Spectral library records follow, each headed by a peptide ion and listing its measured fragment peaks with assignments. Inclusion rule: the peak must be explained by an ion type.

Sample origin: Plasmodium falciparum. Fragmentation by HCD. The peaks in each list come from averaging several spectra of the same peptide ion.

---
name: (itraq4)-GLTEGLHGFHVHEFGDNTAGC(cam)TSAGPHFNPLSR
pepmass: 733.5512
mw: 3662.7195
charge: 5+
msms:
  - [110.07, 999, "immonium H"]
  - [133.04, 147, "immonium C(cam)"]
  - [145.11, 267, "whole tag"]
  - [175.12, 297, "y1"]
  - [212.10, 131, "internal NP"]
  - [218.06, 127, "internal GC(cam)"]
  - [235.12, 170, "internal PH"]
  - [262.15, 147, "y2"]
  - [267.11, 180, "internal HE"]
  - [342.16, 149, "internal HGF"]
  - [388.27, 121, "a3"]
  - [398.25, 148, "b3-18"]
  - [416.26, 144, "b3"]
  - [426.74, 279, "b7(2+)"]
  - [435.73, 241, "y7(2+)"]
  - [455.25, 380, "b8(2+)"]
  - [472.29, 833, "y4"]
  - [477.25, 194, "b12(3+)"]
  - [484.26, 239, "y8(2+)"]
  - [512.77, 315, "y9(2+)"]
  - [520.27, 501, "b13(3+)"]
  - [528.78, 180, "b9(2+)"]
  - [548.29, 290, "y10(2+)"]
  - [569.29, 214, "b14(3+)"]
  - [586.33, 691, "y5"]
  - [588.30, 176, "b15(3+)"]
  - [591.81, 389, "y11(2+)"]
  - [597.31, 980, "b10(2+)"]
  - [602.33, 860, "b5"]
  - [626.64, 470, "b16(3+)"]
  - [642.33, 398, "y12(2+)"]
  - [646.85, 439, "b11(2+)"]
  - [664.66, 392, "b17(3+)"]
  - [687.42, 250, "a6"]
  - [698.34, 139, "b18(3+)"]
  - [715.42, 539, "b6"]
  - [722.35, 210, "y13(2+)"]
  - [750.86, 596, "y14(2+)"]
  - [779.90, 279, "b13(2+)"]
  - [786.37, 339, "y15(2+)"]
  - [852.47, 138, "b7"]
  - [870.46, 213, "y7"]
  - [939.46, 182, "b16(2+)"]
  - [967.51, 376, "y8"]
  - [996.48, 184, "b17(2+)"]
  - [1024.54, 485, "y9"]
  - [1056.56, 158, "b9"]
  - [1182.61, 193, "y11"]
Conf.: 99%